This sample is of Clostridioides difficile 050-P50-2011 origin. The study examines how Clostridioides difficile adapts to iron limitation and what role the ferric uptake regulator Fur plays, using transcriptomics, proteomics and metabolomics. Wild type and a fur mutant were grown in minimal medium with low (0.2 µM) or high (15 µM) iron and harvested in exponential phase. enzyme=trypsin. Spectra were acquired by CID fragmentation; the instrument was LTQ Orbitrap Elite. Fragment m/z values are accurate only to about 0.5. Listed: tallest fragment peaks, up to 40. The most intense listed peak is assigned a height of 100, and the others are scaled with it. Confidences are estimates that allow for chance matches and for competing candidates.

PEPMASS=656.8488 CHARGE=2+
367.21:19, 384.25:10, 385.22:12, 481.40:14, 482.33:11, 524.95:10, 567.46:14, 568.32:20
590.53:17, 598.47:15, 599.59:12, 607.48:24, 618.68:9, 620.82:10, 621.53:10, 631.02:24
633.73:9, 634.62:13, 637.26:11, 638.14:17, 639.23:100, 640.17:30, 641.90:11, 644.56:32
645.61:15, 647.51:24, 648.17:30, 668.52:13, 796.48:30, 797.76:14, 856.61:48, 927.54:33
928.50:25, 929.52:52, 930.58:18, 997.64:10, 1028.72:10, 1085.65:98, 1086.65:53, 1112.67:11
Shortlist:
1) VQGVNFTSIYGK (99%)
PTMs: none
Formula: C60H93N15O18
Calculated monoisotopic mass: 1311.6823 Da
Share of listed intensity explained: 38%
Bonds covered: 6 of 11
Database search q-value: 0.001
Measured neutral mass: 1311.683 Da
Ion assignments:
y3 or b4-NH3: 367.21
b4: 384.25
b5-NH3: 481.40
y5: 567.46
y11++: 607.48
precursor-H2O++: 648.17
y6: 668.52
y8: 929.52
y8 isotope: 930.58
y9: 1028.72
y10: 1085.65
y10 isotope: 1086.65